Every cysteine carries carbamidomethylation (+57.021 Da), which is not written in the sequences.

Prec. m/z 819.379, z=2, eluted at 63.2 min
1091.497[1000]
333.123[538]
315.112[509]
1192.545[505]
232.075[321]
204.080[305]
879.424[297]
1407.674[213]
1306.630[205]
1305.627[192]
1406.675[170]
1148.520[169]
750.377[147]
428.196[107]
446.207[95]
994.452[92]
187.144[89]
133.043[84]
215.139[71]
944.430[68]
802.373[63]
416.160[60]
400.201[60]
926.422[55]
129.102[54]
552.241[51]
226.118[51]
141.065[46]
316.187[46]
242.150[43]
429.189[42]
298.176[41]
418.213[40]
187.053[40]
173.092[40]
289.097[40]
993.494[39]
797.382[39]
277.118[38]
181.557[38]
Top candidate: CATITPDEARVEEF
Assignment confidence: 0.99
Modified residues: only the fixed ones | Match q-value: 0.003 | From protein: Isocitrate dehydrogenase [NADP], mitochondrial (IDH2, P48735) | Species: Homo sapiens | Termini: one end was not made by the enzyme | Residues the ladder does not order: C1-A2, A9-F14
Interpreted peaks: [(750.377, "y6"), (879.424, "y7"), (994.452, "y8"), (1091.497, "y9"), (1192.545, "y10"), (1305.627, "y11"), (1406.675, "y12"), (232.075, "b2"), (333.123, "b3"), (446.207, "b4"), (277.118, "y2-H2O"), (315.112, "b3-H2O"), (428.196, "b4-H2O"), (133.043, "a1"), (204.080, "a2"), (418.213, "a4"), (173.092, "internal-AT"), (187.144, "internal-TI-CO"), (215.139, "internal-TI"), (298.176, "internal-TIT-H2O"), (316.187, "internal-TIT"), (1306.630, "y11 M+1"), (1407.674, "y12 M+1")]

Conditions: The material is from Homo sapiens. Peptides were generated by digestion with chymotrypsin. Instrument used: Orbitrap Eclipse. Fragmentation used: HCD.